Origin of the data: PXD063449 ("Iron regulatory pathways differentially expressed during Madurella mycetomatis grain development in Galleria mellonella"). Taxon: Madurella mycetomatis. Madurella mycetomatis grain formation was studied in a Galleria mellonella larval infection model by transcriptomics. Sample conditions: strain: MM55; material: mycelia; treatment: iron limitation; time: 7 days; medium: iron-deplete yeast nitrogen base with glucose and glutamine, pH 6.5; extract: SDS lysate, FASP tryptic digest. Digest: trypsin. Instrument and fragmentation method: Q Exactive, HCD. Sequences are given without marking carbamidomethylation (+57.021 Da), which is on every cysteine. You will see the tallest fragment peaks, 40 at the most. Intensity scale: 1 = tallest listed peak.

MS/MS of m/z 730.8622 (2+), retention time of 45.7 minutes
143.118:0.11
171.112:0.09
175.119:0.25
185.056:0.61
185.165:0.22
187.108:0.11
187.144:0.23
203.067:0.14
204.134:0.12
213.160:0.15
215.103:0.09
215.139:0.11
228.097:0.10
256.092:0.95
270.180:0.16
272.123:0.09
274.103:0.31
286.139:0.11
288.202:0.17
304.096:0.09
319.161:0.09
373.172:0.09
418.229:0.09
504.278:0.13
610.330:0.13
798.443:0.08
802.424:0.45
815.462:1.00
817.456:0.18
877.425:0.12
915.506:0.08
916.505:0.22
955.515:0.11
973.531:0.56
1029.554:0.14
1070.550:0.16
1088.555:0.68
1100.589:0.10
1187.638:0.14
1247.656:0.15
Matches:
1) DSAVDGTPTLSELR, probability 0.99
Elemental formula: C60H101N17O25; Theoretical neutral mass: 1459.7155 Da; Matched intensity: 72%; Bonds covered: 9 of 13; Protein: Coatomer subunit beta (MMYC01_202697, A0A175W9Y7); Residues: 13-26; Observed mass: 1459.710 Da; Residues whose order the peaks leave open: D1-S2, P8-L10, S11-E12
Fragment matches:
143.118:0.11 int. AV-CO
171.112:0.09 int. AV
175.119:0.25 y1
185.056:0.61 b2-H2O
185.165:0.22 unknown
187.108:0.11 int. VD-CO
187.144:0.23 int. TL-CO
203.067:0.14 b2
204.134:0.12 unknown
213.160:0.15 unknown
215.103:0.09 int. VD
215.139:0.11 int. TL
228.097:0.10 unknown
256.092:0.95 b3-H2O
270.180:0.16 unknown
272.123:0.09 int. VDG
274.103:0.31 b3
286.139:0.11 int. AVD
288.202:0.17 y2
304.096:0.09 unknown
319.161:0.09 unknown
373.172:0.09 b4
418.229:0.09 unknown
504.278:0.13 y4
610.330:0.13 unknown
798.443:0.08 y7-NH3
802.424:0.45 unknown
815.462:1.00 y7
817.456:0.18 unknown
877.425:0.12 unknown
915.506:0.08 unknown
916.505:0.22 y8
955.515:0.11 y9-H2O
973.531:0.56 y9
1029.554:0.14 unknown
1070.550:0.16 y10-H2O
1088.555:0.68 y10
1100.589:0.10 unknown
1187.638:0.14 unknown
1247.656:0.15 unknown
Likely co-fragmented peptide: VLGVDVSSGVEVDGK/2 at m/z 730.39, with y2 204.134, b2 213.160, b3 270.180, y3 319.161, y4 418.229, y9 877.425